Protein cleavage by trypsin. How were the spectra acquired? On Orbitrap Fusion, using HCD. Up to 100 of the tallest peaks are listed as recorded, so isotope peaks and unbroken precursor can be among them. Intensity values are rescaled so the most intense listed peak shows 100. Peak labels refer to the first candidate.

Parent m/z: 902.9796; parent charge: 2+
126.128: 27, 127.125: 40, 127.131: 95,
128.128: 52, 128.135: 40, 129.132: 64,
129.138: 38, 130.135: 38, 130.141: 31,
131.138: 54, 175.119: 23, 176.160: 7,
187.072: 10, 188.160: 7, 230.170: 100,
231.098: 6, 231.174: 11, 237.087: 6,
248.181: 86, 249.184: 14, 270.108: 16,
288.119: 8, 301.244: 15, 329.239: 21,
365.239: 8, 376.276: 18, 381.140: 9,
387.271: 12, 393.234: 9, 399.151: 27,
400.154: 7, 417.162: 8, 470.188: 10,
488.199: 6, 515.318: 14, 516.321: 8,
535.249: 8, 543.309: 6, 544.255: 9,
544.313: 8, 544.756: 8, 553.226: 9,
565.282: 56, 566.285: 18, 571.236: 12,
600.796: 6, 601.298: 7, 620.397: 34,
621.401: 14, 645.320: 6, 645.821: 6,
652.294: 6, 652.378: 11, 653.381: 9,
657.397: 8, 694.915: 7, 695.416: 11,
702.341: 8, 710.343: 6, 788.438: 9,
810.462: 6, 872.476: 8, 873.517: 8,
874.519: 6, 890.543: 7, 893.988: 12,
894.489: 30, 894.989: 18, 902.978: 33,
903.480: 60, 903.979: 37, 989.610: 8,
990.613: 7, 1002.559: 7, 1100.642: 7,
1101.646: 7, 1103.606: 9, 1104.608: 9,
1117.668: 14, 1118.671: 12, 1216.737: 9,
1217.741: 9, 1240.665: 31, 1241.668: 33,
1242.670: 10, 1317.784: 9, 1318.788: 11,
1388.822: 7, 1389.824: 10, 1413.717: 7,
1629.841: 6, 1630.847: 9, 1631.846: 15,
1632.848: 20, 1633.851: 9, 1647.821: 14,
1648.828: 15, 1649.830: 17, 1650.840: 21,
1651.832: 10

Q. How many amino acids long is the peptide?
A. The peptide is 14 residues long.

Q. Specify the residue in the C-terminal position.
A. Arginine, symbol R.

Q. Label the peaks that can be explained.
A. 126.13 (reporter ion), 127.13 (reporter ion), 127.13 (reporter ion), 128.13 (reporter ion), 128.14 (reporter ion), 129.13 (reporter ion), 129.14 (reporter ion), 130.14 (reporter ion), 130.14 (reporter ion), 131.14 (reporter ion), 175.12 (y1), 230.17 (cleaved tag), 231.17 (cleaved tag+i), 365.24 (a1), 387.27 (y3), 393.23 (b1), 544.26 (b8-H2O²⁺), 544.76 (b8-H2O²⁺+i), 565.28 (b3), 566.29 (b3+i), 600.80 (b9-H2O²⁺), 601.30 (b9-H2O²⁺+i), 645.32 (b10²⁺), 645.82 (b10²⁺+i), 702.34 (b4), 902.98 (precursor²⁺), 903.48 (precursor²⁺+i), 903.98 (precursor²⁺+2i), 1002.56 (y9), 1103.61 (y10), 1104.61 (y10+i), 1240.67 (y11), 1241.67 (y11+i), 1242.67 (y11+2i)

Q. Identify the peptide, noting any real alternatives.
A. [TMT6plex]-YGDHTNTSLAEVLR [0.90]

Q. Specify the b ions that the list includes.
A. b1, b3, b4 and b10.

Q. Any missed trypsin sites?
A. Zero missed sites.

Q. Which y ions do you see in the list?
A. y1, y3, y9, y10 and y11.

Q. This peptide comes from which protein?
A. HDC16691 (HDC16691, Q6IIW9), residues 22 to 35; the same sequence is also encoded elsewhere (other genes: 1).